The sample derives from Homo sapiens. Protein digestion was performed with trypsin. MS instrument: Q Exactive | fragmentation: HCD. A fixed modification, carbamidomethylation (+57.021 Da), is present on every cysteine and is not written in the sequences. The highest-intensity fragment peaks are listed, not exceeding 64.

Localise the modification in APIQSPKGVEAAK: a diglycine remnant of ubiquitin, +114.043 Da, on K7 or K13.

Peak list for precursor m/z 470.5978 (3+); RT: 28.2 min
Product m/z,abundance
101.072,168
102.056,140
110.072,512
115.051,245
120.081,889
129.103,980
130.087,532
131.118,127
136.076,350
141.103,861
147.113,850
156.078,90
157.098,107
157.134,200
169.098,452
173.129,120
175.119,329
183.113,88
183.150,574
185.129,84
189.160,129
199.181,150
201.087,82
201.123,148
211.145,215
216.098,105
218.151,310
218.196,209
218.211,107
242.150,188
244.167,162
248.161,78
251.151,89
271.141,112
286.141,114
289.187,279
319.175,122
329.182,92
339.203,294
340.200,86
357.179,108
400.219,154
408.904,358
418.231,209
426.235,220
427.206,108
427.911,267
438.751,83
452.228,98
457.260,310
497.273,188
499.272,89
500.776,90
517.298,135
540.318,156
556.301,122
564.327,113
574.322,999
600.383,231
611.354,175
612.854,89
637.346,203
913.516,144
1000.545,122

The evidence from y1 at 147.113, y2 at 218.151 and y6 at 574.322 fits K7 and not K13. site: K7 | peptide: APIQSPK(gg)GVEAAK.

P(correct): 0.99
Ions assigned:
* 101.07 = Q immonium
* 102.06 = E immonium
* 129.10 = y1-H2O
* 130.09 = y1-NH3
* 141.10 = a2
* 147.11 = y1
* 169.10 = b2
* 201.12 = y2-NH3
* 218.15 = y2
* 286.14 = internal GVE
* 289.19 = y3
* 329.18 = internal IQS
* 339.20 = internal PIQ
* 357.18 = internal GVEA
* 400.22 = y4-H2O
* 418.23 = y4
* 426.24 = internal PIQS
* 457.26 = y8^2
* 497.27 = b5
* 500.78 = y9^2
* 517.30 = y5
* 574.32 = y6
* 913.52 = y8
* 1000.55 = y9